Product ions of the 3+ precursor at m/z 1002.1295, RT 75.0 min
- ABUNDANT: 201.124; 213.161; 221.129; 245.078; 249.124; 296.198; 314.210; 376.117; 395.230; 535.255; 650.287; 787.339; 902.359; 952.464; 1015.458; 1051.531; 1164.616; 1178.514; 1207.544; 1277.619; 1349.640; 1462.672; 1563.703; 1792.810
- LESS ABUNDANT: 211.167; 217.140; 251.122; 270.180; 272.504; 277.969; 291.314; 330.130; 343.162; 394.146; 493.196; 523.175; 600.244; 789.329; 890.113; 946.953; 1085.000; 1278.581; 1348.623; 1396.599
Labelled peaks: y9 at 1178.51; int TF-CO at 221.13; y13 at 1563.70; b2 at 213.16; y6 at 787.34; y7 at 902.36; int TF at 249.12; y8 at 1015.46; int DE at 245.08; b3-H2O at 296.20; y12 at 1462.67; int MDE at 376.12; int VT at 201.12; y4 at 535.26; b3 at 314.21; y5 at 650.29; y11 at 1348.62; y18(2+) at 1085.00; int DVD at 330.13; y23(2+) at 1396.60; int YDVD at 493.20; int FMD at 394.15
Leading candidate: LVTFMDEYDVDITNAVYLDHDEMQK 0.99
Modifications: none | Chemical formula: C132H198N30O46S2 | Precursor mass error: +4.9 ppm | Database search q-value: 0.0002 | Taxon: Galleria mellonella | Observed mass: 3003.367 Da

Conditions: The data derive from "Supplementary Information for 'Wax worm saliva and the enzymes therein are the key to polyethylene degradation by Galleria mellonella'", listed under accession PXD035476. The specimen is from Galleria mellonella. Conditions of this sample: material: saliva; time: larva; medium: beeswax. The peptides come from proteins digested with trypsin. Instrument for these spectra: Q Exactive HF.